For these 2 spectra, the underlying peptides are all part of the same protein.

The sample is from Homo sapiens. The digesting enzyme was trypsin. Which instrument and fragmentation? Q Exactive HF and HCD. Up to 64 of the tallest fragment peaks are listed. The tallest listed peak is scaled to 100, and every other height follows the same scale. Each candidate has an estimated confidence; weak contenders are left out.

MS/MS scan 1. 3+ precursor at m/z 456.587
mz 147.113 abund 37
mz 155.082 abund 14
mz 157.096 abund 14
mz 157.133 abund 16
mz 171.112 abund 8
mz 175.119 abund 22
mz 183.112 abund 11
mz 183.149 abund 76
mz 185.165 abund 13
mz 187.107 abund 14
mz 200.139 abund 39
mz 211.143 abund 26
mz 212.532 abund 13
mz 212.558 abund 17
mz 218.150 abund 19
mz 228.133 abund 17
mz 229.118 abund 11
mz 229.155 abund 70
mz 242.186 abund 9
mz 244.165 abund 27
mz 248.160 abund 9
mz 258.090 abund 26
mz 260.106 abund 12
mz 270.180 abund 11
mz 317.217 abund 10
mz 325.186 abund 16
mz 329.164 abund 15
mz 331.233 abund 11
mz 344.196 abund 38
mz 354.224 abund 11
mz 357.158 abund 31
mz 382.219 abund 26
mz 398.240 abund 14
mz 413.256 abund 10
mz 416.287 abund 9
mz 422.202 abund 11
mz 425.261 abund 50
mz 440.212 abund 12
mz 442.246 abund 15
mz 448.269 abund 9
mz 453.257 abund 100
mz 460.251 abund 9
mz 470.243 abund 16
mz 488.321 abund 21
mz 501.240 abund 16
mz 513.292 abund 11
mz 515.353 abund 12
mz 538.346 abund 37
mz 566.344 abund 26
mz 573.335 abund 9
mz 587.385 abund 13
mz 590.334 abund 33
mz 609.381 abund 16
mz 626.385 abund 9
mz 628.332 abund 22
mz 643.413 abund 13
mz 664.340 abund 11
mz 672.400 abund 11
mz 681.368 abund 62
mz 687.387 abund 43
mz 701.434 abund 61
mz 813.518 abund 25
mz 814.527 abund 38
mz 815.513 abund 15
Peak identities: y1 147.113 | y2 218.150 | y3 331.233 | y6 590.334 | y7 687.387 | y7(2+) 344.196 | b4 382.219 | b5 453.257 | b6 566.344 | b7 681.368 | y2-18 200.139 | b7-17 664.340 | a4 354.224 | a5 425.261 | a6 538.346 | int PGC 258.090 | int GCV 260.106 | int PGCV 357.158 | int PGCVL 470.243
Sequences that fit:
- RPGAALDPGCVLAK [very high]
Likely interfering peptide: VGLQVVAVK (2+, m/z 456.80): b2 157.096 | b3 270.180 | y3 317.217 | b4 398.240 | y4 416.287 | y5 515.353 | y6 643.413 | y8 813.518

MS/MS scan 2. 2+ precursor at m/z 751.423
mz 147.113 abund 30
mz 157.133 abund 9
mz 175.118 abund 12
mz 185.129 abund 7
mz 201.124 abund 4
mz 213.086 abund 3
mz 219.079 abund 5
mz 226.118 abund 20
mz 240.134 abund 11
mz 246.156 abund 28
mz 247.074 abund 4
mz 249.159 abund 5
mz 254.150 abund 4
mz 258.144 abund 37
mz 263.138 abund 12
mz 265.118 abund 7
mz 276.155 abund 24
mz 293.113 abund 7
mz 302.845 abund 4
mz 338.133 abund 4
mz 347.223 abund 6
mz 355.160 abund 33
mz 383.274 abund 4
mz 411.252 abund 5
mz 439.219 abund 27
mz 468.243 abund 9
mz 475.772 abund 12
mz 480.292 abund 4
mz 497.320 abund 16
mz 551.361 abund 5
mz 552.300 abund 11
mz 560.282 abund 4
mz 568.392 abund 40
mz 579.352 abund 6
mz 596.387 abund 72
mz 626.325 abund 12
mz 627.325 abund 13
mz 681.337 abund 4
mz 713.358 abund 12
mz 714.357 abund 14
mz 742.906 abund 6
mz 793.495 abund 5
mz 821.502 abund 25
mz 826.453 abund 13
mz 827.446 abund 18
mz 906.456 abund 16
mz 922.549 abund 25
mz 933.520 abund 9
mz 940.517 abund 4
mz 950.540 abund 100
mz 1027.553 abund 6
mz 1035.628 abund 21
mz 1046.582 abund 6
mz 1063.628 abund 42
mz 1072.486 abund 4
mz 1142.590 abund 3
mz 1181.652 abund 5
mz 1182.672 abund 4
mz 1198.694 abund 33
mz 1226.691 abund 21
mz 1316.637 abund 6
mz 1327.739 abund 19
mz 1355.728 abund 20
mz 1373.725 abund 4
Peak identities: y1 147.113 | y2 276.155 | y3 439.219 | y4 552.300 | y5 681.337 | y7 906.456 | y9(2+) 560.282 | b3 383.274 | b4 497.320 | b5 596.387 | b6(2+) 347.223 | b7 821.502 | b7(2+) 411.252 | b8 950.540 | b8(2+) 475.772 | b9 1063.628 | b10 1226.691 | b11 1355.728 | y2-18 258.144 | y11-18 1327.739 | b4-17 480.292 | b5-17 579.352 | b8-17 933.520 | a5 568.392 | a8 922.549 | a9 1035.628 | a10 1198.694 | precursor-17(2+) 742.906 | int PQ 226.118 | int YE-28 265.118 | int YE 293.113 | int PQE 355.160 | int PQEL 468.243
Sequences that fit:
- RILNVPQELYEK [very high]

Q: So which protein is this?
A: Acetyl-CoA carboxylase 1 (ACACA, Q13085).